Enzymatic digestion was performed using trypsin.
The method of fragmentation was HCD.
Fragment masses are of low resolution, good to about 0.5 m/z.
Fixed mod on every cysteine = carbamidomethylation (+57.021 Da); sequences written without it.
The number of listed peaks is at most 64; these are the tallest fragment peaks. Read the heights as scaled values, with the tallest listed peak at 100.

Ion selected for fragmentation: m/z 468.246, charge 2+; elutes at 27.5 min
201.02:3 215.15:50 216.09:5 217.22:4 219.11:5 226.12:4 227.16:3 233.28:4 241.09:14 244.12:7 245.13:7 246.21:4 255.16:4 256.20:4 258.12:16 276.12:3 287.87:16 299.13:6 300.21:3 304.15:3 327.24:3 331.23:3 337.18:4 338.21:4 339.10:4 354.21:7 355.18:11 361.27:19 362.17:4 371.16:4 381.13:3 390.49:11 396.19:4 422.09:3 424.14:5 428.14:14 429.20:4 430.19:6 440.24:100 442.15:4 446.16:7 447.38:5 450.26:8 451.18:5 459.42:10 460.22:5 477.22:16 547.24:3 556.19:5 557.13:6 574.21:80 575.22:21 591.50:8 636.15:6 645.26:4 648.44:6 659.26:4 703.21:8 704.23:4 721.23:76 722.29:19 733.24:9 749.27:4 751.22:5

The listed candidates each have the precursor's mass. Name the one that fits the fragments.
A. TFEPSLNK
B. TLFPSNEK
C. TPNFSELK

Answer: B (TLFPSNEK). Looking at matched b and y ions, we get 0 for A, 10 for B and 2 for C.

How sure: high, 99%
Peak assignments:
215.15 → b2
258.12 → y2-H2O
276.12 → y2
287.87 → y5^2
361.27 → y6^2
390.49 → y3
477.22 → y4
574.21 → y5
575.22 → y5 iso1
721.23 → y6
722.29 → y6 iso1